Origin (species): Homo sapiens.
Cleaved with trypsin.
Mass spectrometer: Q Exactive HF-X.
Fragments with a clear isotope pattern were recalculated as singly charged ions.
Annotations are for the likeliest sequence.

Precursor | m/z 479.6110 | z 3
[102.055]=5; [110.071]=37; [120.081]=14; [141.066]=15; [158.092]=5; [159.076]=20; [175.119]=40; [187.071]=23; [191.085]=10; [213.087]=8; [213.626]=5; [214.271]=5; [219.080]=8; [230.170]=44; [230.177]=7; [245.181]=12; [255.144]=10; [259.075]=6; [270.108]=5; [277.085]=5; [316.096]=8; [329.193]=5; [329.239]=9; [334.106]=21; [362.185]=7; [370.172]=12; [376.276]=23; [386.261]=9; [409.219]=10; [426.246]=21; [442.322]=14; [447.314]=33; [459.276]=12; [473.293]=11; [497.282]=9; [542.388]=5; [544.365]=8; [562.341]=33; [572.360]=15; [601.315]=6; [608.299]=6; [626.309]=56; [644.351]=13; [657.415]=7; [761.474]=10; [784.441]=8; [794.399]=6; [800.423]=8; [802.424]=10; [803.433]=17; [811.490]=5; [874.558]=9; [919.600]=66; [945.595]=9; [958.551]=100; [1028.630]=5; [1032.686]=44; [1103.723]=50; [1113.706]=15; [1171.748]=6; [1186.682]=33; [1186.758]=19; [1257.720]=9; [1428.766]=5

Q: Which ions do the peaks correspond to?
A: 376.28 -> y(1); 447.31 -> y(2); 562.34 -> y(3); 919.60 -> y(4); 1032.69 -> y(5); 1103.72 -> y(6); 187.07 -> b(2); 334.11 -> b(3); 1186.76 -> y(7)-CH4SO; 270.11 -> b(3)-CH4SO; 316.10 -> b(3)-H2O; 811.49 -> b(6)-CH4SO; 159.08 -> a(2); 542.39 -> ALK[TMT6plex] internal; 657.42 -> ALK[TMT6plex]D internal; 102.06 -> immonium E; 230.17 -> tag ion

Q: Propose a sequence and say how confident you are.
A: GEM[Oxidation]ALK[TMT6plex]DAK[TMT6plex], probability 99%

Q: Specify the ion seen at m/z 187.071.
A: The ion b(2) accounts for m/z 187.071: the first 2 residues (GE), charge 1+.